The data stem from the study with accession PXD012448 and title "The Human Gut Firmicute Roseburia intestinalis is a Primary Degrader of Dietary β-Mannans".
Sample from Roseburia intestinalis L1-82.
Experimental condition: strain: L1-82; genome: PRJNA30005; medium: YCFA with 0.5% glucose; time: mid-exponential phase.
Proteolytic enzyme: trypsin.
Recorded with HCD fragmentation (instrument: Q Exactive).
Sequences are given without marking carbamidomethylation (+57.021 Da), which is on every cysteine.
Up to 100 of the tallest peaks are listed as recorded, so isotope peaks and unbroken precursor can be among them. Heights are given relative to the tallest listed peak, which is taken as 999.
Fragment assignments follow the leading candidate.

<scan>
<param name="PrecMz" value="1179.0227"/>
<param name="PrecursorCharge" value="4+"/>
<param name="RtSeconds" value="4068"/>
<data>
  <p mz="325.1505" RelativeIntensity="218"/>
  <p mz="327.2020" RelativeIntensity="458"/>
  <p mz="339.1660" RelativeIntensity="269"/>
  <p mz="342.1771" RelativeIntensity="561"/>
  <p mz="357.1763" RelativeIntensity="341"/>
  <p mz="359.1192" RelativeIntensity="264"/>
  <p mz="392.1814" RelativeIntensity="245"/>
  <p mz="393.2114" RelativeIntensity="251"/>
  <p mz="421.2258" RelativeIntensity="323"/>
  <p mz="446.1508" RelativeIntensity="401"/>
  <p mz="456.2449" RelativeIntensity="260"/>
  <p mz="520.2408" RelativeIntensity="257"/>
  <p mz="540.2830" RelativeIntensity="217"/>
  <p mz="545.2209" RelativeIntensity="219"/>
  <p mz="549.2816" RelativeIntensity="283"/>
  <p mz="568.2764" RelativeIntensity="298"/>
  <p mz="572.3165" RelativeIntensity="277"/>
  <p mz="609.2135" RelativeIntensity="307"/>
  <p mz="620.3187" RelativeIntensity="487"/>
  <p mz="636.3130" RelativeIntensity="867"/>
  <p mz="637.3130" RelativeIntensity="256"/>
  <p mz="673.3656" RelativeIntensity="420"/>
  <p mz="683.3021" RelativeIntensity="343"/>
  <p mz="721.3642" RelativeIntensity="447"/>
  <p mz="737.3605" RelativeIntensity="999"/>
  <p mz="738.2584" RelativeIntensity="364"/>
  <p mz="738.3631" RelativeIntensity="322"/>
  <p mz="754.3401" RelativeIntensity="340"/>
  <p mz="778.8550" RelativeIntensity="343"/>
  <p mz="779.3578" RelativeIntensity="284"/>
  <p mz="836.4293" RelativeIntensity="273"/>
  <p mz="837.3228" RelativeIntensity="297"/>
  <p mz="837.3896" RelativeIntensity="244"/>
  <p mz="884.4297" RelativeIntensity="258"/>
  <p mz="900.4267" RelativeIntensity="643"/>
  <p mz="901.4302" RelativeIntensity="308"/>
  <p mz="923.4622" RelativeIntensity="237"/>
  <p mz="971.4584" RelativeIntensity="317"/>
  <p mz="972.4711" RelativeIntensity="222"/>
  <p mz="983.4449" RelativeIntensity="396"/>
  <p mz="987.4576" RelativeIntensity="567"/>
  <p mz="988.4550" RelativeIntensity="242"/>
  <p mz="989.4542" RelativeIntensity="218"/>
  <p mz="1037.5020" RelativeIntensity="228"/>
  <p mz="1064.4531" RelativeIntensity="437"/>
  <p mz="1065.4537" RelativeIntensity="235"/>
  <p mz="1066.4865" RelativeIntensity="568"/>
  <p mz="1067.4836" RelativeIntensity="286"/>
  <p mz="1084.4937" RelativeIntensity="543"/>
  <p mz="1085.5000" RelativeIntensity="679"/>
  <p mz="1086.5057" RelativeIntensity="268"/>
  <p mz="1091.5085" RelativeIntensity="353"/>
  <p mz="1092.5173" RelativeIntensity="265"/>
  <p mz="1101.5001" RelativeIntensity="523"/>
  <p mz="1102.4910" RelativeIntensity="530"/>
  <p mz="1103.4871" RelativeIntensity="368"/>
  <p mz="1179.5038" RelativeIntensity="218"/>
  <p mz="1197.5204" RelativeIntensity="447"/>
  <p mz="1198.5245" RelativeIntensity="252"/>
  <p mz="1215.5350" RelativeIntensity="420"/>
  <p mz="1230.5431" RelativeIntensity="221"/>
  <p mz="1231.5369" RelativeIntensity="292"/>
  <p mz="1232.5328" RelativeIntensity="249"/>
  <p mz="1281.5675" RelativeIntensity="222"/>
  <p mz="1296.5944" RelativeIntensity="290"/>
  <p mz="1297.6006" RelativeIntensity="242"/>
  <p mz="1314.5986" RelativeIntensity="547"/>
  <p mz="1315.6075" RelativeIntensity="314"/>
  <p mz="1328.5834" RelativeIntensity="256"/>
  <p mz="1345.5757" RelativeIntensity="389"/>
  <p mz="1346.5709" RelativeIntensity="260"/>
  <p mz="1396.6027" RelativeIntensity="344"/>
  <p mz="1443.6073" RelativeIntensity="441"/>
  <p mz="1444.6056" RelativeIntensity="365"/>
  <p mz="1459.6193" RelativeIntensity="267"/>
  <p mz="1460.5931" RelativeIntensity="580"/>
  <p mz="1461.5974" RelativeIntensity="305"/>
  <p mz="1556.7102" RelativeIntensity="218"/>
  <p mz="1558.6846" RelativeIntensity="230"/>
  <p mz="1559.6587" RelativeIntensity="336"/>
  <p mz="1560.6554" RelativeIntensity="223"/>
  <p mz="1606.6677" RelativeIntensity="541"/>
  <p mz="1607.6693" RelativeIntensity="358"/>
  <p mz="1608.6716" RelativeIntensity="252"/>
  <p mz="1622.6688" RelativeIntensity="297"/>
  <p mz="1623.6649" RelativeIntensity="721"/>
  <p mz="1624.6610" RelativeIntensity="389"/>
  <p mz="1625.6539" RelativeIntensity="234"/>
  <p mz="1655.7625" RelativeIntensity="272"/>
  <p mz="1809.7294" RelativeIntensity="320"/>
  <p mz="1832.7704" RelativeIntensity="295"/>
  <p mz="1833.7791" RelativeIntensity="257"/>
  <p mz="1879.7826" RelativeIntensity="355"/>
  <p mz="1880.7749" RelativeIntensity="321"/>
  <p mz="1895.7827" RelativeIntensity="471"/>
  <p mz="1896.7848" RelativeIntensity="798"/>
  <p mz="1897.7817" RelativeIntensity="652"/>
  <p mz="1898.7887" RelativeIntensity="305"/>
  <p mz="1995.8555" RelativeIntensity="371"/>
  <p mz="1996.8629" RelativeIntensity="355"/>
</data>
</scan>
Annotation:
421.2258	y3
549.2816	y4
636.3130	y5
737.3605	y6
900.4267	y7
987.4576	y8
1101.5001	y9
1230.5431	y10
1459.6193	y12
1622.6688	y13
1895.7827	y15
568.2764	b5
683.3021	b6
754.3401	b7
983.4449	b9
1084.4937	b10
1215.5350	b11
1314.5986	b12
1556.7102	b14
1655.7625	b15
572.3165	y5-CH4SO
673.3656	y6-CH4SO
836.4293	y7-CH4SO
923.4622	y8-CH4SO
1037.5020	y9-CH4SO
1558.6846	y13-CH4SO
1102.4910	y18-H2O(2+)
1066.4865	b10-H2O
1197.5204	b11-H2O
1296.5944	b12-H2O
540.2830	a5
327.2020	VQV internal
339.1660	EVQ-H2O internal
342.1771	VNQ internal
357.1763	EVQ internal
359.1192	DDQ internal
392.1814	YEV internal
446.1508	SDDQ internal
456.2449	EVQV internal
520.2408	QYEV internal
637.3130	y5+i
738.3631	y6+i
901.4302	y7+i
988.4550	y8+i
989.4542	y8+2i
1067.4836	b10-H2O+i
1085.5000	b10+i
1086.5057	b10+2i
1198.5245	b11-H2O+i
1231.5369	y10+i
1232.5328	y10+2i
1297.6006	b12-H2O+i
1315.6075	b12+i
1896.7848	y15+i
1897.7817	y15+2i
1898.7887	y15+3i
Putative IDs: {"YGSLFDATQTMVNQVSDDQYEVQVVSWYDNENSYTSQM(ox)VR": "secure, 98%"}
Modifications: oxidation on M38; Bonds covered: 20 of 39; Source protein: Glyceraldehyde-3-phosphate dehydrogenase (gap, C7GDN3); Species: Roseburia intestinalis; Neutral mass: 4712.062 Da; Order not shown by the fragments: Y1-F5, T8-Q9, N13-Q14, S16-V25, S26-W27, D29-N30, M38-R40